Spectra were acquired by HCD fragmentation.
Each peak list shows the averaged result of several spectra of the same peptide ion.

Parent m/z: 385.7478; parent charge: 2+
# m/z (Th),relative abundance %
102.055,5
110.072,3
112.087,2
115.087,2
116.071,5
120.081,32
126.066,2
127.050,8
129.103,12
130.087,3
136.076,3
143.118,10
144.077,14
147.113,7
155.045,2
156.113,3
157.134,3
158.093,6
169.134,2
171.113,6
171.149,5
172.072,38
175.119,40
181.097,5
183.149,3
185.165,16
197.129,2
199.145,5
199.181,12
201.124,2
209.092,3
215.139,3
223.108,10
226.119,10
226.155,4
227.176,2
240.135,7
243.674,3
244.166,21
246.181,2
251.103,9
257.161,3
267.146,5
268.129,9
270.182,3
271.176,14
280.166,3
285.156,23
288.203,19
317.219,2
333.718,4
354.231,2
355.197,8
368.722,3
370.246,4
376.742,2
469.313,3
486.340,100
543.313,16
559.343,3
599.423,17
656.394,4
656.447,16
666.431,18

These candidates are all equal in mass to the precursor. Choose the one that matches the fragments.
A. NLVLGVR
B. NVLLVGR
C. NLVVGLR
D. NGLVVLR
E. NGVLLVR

It is D, NGLVVLR.

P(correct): 98%
Matched peaks: 486.34 (y4), 175.12 (y1), 172.07 (b2), 285.16 (b3), 288.20 (y2), 599.42 (y5), 656.45 (y6), 144.08 (a2), 271.18 (y2-NH3), 143.12 (internal GL-CO), 268.13 (b3-NH3), 158.09 (y1-NH3), 171.11 (internal GL), 199.15 (internal VV), 267.15 (b3-H2O), 171.15 (internal VV-CO), 370.25 (y3-NH3), 270.18 (internal GLV), 469.31 (y4-NH3), 243.67 (y4^2+), 257.16 (a3), 112.09 (immonium R-NH3), 155.05 (b2-NH3), 376.74 (p-H2O^2+)